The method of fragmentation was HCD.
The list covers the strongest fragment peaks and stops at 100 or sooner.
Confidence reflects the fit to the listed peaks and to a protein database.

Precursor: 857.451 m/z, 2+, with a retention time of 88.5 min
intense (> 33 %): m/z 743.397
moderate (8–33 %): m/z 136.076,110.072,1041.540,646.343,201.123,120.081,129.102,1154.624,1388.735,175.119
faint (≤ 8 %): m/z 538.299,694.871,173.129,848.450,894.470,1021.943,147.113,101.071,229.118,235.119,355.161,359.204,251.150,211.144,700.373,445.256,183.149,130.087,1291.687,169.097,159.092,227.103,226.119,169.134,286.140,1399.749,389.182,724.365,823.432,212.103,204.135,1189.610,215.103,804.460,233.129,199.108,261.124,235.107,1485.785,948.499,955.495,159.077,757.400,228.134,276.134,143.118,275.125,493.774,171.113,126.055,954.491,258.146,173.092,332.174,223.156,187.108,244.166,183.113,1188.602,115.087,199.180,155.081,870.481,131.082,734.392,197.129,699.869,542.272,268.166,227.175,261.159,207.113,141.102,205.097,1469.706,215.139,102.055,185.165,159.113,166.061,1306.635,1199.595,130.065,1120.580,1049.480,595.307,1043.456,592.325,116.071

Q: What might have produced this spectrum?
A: EVPPHLFAVADTVYR 99%

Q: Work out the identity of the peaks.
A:
y1 +R	175.12
y4 +TVY	538.30
y6 +AD	724.37
y7 +V	823.43
y8 +A	894.47
y9 +F	1041.54
y10 +L	1154.62
y11 +H	1291.69
y11++	646.34
y12 +P	1388.74
y12++	694.87
y13 +P	1485.79
y13++	743.40
b2 +EV	229.12
y13-H2O++	734.39
b5-H2O	542.27
a1	102.06
a2	201.12
precursor-H2O++	848.45
int AV-CO	143.12
int VP-CO	169.13
int AV	171.11
int VP	197.13
int HL-CO	223.16
int PH	235.12
int HL	251.15
int LF	261.16
int VAD	286.14
int PPH	332.17
int PPHL	445.26
int PPHLF	592.33
Imm-H	110.07
Imm-F	120.08
Imm-Y	136.08

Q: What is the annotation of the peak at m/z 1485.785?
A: The peak at m/z 1485.785 is y13: the last 13 residues (PPHLFAVADTVYR), charge 1+.

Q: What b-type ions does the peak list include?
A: b2.